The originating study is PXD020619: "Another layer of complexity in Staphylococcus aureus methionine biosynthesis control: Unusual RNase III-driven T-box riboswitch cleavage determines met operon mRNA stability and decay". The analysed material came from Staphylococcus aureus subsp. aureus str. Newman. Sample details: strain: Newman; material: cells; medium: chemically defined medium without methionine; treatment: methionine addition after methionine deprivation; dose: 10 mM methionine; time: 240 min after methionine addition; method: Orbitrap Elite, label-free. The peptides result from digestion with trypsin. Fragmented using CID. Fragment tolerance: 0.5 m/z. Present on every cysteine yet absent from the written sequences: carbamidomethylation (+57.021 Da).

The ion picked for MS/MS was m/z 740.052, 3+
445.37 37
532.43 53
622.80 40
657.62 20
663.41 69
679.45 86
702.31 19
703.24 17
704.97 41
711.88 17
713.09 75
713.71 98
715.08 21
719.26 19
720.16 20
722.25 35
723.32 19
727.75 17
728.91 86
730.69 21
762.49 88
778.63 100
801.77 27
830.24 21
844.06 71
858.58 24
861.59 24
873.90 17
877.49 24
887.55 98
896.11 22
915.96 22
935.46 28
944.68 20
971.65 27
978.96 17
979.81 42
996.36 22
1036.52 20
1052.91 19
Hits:
#1 SINIDPEKFAELVVMSNPSK	fairly confident
Modifications: none
Formula: C98H160N24O32S
Theoretical neutral mass: 2217.1351 Da
Bonds covered: 9 of 19
Order not fixed by the main ion series: S1-I4, D5-E11, P18-S19
Fragment matches: 445.37 = y4, 532.43 = y5, 622.80 = b11^2, 663.41 = y6, 679.45 = b12^2, 720.16 = b13-H2O^2, 728.91 = b13^2, 762.49 = y7, 778.63 = b14^2, 844.06 = b15^2, 861.59 = y8, 887.55 = b16^2, 896.11 = y16^2, 944.68 = b17^2, 1036.52 = b19^2